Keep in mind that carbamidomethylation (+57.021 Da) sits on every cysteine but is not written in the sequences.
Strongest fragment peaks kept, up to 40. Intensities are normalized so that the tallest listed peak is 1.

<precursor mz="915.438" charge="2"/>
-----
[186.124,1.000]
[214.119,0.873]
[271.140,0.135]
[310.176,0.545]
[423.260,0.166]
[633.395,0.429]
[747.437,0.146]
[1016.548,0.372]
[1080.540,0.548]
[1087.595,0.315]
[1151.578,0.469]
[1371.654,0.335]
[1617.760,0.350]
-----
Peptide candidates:
1. NVGSTGYAGM(ox)ENPILYK [0.99]
PTMs: oxidation on M10 | Calculated mass: 1828.8666 Da | Intensity explained: 82% | Backbone bonds with an ion: 9 of 16
Peak labels: {"a2": 186.124, "b2": 214.119, "b3": 271.140, "y2": 310.176, "y3": 423.260, "y5": 633.395, "y6": 747.437, "y9": 1080.540, "y10": 1151.578, "y12": 1371.654}

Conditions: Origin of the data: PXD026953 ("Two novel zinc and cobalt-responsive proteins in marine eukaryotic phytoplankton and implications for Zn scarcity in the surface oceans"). Recorded for this sample: organism: Thalassiosira pseudonana; strain: CCMP1335; material: whole cells; treatment: cobalt added (no zinc); time: log phase; medium: EDTA-buffered trace metal seawater medium. Cleaved with trypsin. Spectra were acquired on Q Exactive.